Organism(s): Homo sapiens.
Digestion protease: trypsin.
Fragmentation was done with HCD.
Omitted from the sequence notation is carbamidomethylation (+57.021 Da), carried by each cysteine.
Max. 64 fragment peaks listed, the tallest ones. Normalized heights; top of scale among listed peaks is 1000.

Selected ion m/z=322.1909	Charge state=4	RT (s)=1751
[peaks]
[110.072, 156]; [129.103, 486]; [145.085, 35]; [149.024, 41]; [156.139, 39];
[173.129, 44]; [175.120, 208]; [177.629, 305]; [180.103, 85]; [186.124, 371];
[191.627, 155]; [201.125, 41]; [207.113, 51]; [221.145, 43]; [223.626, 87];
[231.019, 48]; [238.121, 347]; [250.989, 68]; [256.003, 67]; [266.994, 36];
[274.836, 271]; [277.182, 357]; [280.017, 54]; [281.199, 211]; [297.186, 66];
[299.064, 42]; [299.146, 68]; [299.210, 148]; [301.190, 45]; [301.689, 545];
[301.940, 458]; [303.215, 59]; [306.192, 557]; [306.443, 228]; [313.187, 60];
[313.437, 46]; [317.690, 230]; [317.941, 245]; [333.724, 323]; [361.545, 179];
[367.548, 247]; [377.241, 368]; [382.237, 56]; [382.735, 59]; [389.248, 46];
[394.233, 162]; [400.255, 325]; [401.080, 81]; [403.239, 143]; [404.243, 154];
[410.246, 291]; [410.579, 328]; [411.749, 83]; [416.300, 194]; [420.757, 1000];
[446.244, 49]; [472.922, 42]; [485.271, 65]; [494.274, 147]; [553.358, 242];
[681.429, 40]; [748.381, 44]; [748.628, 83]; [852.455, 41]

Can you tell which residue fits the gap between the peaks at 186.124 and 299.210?
A residue mass of 113.084, that of leucine or isoleucine (L/I), matches the observed gap of 113.086.

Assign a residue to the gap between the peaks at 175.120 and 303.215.
The gap is 128.095, which matches lysine (K), residue mass 128.095.

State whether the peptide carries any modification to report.
Yes - oxidation on M4.

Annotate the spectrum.
420.757 y7(2+), 306.192 parent-64(4+), 186.124 b2, 377.241 y6(2+), 277.182 y4(2+), 410.579 y10(3+) iso1, 333.724 y5(2+), 410.246 y10(3+), 367.548 y9(3+), 317.941 parent-18(4+) iso1, 553.358 y4, 317.690 parent-18(4+), 306.443 parent-64(4+) iso1, 281.199 b3-18, 175.120 y1, 416.300 y3, 110.072 immonium H, 299.210 b3, 494.274 y8(2+), 223.626 b4(2+), 411.749 y7-18(2+), 485.271 y8-18(2+), 303.215 y2, 446.244 b4, 173.129 int. SL-28, 201.125 int. SL

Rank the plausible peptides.
GKLM(ox)SSLHLKR
Match confidence: very strong, 99%
Alternative assignments: none in contention

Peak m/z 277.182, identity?
Peak m/z 277.182 -> y4(2+): the last 4 residues (HLKR), charge 2+.

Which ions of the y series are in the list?
y1, y2, y3, y4, y5, y6, y7, y8, y9 and y10.

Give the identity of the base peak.
The annotation at m/z 420.757 is y7(2+), which stands for the last 7 residues (SSLHLKR), charge 2+.

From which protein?
Interferon beta (IFNB1, P01574), residues 135 to 145.